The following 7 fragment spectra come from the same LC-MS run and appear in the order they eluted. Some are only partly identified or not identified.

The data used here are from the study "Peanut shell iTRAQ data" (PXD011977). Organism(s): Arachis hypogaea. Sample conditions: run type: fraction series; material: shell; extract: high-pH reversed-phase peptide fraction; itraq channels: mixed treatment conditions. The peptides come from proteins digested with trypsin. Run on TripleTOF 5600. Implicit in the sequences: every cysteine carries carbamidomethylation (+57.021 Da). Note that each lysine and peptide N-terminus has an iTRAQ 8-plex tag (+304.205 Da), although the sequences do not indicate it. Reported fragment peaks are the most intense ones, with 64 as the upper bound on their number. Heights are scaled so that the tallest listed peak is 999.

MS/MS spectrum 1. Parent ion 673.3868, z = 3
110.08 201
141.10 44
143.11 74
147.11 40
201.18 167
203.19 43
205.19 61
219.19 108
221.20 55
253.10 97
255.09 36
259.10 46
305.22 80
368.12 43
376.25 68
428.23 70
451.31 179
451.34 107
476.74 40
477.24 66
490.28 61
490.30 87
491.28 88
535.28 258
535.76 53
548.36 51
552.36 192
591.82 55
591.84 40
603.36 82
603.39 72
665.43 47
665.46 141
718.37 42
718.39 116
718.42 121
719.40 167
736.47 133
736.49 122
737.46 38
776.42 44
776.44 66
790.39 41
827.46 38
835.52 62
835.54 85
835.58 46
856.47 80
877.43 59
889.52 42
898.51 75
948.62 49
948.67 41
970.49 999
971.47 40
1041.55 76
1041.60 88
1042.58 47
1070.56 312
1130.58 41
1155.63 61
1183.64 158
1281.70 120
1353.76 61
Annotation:
y1: 451.31
y2: 552.36
y3: 665.46
y4: 736.49
y5: 835.54
y6: 948.62
b1: 376.25
b2: 490.28
b3: 603.39
b4: 718.42
b5^2: 428.23
b6: 970.49
b7^2: 535.28
b8^2: 591.82
b9: 1281.70
b6-H2O^2: 476.74
b6-NH3^2: 477.24
Suggested sequence: ANLDHDVIVALTK via the M+1 peak
Estimated confidence: high
Mods: only the fixed ones | Cleavages seen: 12 of 12

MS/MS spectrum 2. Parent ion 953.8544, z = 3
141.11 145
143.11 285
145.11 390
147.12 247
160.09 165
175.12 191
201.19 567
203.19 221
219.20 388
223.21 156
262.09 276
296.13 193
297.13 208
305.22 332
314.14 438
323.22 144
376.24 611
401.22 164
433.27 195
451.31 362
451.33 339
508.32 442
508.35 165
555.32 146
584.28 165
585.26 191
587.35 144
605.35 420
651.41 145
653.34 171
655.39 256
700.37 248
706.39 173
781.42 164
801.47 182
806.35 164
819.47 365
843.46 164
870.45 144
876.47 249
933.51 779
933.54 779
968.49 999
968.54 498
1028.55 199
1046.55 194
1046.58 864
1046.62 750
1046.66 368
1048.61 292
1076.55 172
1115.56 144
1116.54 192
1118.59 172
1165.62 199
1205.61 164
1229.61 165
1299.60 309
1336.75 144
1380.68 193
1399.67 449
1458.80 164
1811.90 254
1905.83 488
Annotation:
y1: 451.31
y3: 655.39
y6: 968.54
y7: 1115.56
y8: 1229.61
y10^2: 700.37
y14: 1811.90
y17^2: 1076.55
b1: 376.24
b2: 433.27
b4: 605.35
b5: 706.39
b6: 819.47
b7: 933.54
b8: 1046.62
b12: 1458.80
y8-CH4SO: 1165.62
y18-NH3^2: 1118.59
b4-H2O: 587.35
b6-H2O: 801.47
Suggested sequence: AGATTLNIPDTVGINM[Oxidation]PSEFGK via the M+2 peak
Estimated confidence: high
Mods: oxidation on M16 | Cleavages seen: 13 of 21

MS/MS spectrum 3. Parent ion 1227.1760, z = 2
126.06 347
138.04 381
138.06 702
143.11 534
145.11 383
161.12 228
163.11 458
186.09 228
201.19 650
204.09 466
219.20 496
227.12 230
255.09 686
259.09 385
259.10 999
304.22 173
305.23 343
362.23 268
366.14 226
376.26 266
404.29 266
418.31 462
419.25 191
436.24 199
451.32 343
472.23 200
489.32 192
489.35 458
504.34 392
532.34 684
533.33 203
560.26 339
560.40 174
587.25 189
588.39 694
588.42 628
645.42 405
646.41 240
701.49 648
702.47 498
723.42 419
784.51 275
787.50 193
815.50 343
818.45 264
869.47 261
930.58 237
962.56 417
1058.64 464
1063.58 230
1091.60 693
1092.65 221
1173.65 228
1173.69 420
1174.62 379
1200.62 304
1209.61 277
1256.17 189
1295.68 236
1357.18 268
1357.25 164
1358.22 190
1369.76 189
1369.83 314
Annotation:
y1: 451.32
b3: 588.39
b4: 701.49
b6: 930.58
b8: 1058.64
b9: 1173.69
b5-H2O: 784.51
a3: 560.40
Suggested sequence: IAVITQGADPVCVAEDGK via the M+2 peak
Estimated confidence: moderate

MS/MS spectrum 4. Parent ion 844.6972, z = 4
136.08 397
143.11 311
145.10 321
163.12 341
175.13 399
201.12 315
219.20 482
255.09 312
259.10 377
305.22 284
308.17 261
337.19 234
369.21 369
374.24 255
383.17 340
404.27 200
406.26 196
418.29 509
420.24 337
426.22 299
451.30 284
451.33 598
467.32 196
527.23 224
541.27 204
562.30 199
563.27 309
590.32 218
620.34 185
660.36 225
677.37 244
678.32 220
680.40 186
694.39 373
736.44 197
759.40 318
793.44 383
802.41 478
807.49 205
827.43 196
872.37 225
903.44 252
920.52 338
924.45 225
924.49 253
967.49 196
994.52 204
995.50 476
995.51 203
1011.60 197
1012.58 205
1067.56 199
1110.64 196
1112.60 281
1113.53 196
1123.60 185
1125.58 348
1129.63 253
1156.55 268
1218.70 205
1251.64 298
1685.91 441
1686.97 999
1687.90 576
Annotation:
y1: 451.33
y3: 694.39
y4: 807.49
y6: 1011.60
y7: 1110.64
b6: 793.44
b7: 924.49
b8: 995.51
b11: 1251.64
y3-NH3: 677.37
precursor^3: 1125.58
Suggested sequence: SVGSTGMAAGQFLDLEGGPNAVGFIQDK via the M+1 peak
Estimated confidence: moderate
Close rivals: SVGSTGMAAGQFLDLEGGPN[Deamidated]AVGFIQDK [very low]
From protein: Uncharacterized protein (Ahy_B03g061946, A0A444ZST8) | Position in protein: 232-259

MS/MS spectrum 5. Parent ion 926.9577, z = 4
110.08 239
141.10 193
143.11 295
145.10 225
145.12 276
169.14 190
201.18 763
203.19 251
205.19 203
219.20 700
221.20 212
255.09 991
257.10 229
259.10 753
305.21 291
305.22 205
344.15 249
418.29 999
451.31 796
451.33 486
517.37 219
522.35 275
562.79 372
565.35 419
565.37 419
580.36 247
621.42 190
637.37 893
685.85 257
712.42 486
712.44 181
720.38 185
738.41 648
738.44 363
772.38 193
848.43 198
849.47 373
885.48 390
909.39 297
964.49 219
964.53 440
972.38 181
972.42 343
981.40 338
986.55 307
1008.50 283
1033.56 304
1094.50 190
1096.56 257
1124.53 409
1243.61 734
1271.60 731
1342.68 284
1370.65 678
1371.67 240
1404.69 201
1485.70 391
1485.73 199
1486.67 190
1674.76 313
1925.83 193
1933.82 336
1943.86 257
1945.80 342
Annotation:
y1: 451.31
y2: 580.36
y4: 738.44
y6: 986.55
y10: 1404.69
b1: 418.29
b2: 565.37
b3: 712.44
b5: 964.53
b6^2: 562.79
b7: 1271.60
b8^2: 685.85
b9: 1485.73
b12^2: 909.39
b16^2: 1094.50
b14-H2O: 1943.86
b14-H2O^2: 972.42
Suggested sequence: LFFHDCFVN[Deamidated]GCDGSILLDDTSTFTGEK
Estimated confidence: moderate
Close rivals: LFFHDCFVNGCDGSILLDDTSTFTGEK via the M+1 peak [very low]

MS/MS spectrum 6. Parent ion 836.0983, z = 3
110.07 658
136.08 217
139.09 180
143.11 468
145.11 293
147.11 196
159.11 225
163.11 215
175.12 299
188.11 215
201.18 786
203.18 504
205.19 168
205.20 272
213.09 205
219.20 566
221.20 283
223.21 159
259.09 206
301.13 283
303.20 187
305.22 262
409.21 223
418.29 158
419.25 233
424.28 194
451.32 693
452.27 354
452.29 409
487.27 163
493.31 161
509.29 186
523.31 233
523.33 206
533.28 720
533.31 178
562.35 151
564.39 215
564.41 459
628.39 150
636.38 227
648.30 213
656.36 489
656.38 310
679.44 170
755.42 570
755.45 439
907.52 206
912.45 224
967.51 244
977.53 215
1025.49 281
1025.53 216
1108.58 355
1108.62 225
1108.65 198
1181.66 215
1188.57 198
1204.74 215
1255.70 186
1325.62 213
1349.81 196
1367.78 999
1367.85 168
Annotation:
y4: 533.28
y8: 1025.53
y9: 1188.57
y10: 1325.62
b1: 452.29
b2: 509.29
b3: 656.36
b4: 755.45
b6: 967.51
b8: 1181.66
a1: 424.28
Suggested sequence: FGFVPDLTHYLYTN[Deamidated]NMLR
Estimated confidence: high
Mods: deamidation on N14 | Cleavages seen: 9 of 17

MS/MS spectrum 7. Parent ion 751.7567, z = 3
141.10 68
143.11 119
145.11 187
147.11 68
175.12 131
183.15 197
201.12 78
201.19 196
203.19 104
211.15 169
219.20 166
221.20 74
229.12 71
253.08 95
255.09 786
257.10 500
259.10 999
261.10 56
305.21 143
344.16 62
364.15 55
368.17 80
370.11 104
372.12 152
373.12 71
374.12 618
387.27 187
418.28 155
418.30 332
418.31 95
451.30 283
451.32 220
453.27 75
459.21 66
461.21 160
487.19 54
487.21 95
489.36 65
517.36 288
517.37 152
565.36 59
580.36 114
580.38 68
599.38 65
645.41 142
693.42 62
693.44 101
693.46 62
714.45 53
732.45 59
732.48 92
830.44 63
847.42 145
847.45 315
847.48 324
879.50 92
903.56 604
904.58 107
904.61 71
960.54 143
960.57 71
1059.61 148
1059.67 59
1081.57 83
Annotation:
y1: 175.12
y3: 387.27
y7: 847.48
y8: 960.54
y9: 1059.61
b1: 418.30
b2: 517.36
b3: 645.41
b4: 732.45
b5: 879.50
b7: 1081.57
y7-NH3: 830.44
b4-H2O: 714.45
a2: 489.36
whole tag: 305.21
Suggested sequence: LVQSFSN[Deamidated]LVIPTFDVLR
Estimated confidence: high
Mods: deamidation on N7 | Cleavages seen: 11 of 16 | From protein: Patatin (Ahy_Scaffold1g107416, A0A444WVN5) | Position in protein: 137-153